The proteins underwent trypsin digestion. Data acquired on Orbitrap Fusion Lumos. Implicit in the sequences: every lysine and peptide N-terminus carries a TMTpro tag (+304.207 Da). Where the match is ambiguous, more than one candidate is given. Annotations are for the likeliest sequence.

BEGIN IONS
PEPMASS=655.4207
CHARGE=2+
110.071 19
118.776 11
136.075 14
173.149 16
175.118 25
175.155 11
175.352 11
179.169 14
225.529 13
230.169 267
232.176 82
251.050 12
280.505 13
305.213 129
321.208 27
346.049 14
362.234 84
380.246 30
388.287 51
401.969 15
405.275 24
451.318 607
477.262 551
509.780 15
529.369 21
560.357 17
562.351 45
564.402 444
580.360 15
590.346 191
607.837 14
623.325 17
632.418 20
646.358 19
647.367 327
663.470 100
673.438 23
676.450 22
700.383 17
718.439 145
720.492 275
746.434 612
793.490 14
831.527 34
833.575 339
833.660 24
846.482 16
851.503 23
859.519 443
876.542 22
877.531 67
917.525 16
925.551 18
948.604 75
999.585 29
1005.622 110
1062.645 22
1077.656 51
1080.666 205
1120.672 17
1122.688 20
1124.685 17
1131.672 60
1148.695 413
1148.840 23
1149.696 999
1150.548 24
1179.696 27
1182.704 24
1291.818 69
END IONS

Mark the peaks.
{"y1": 451.318, "y2": 564.402, "y3": 663.470, "y4": 720.492, "y5": 833.575, "y6": 948.604, "b1": 362.234, "b2": 477.262, "b3": 590.346, "b4": 647.367, "b5": 746.434, "b6": 859.519, "a3": 562.351, "a5": 718.439, "a6": 831.527, "cleaved tag": 305.213}

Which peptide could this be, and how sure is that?
1) GDLGVLK	99%

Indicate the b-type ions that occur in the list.
b1, b2, b3, b4, b5 and b6.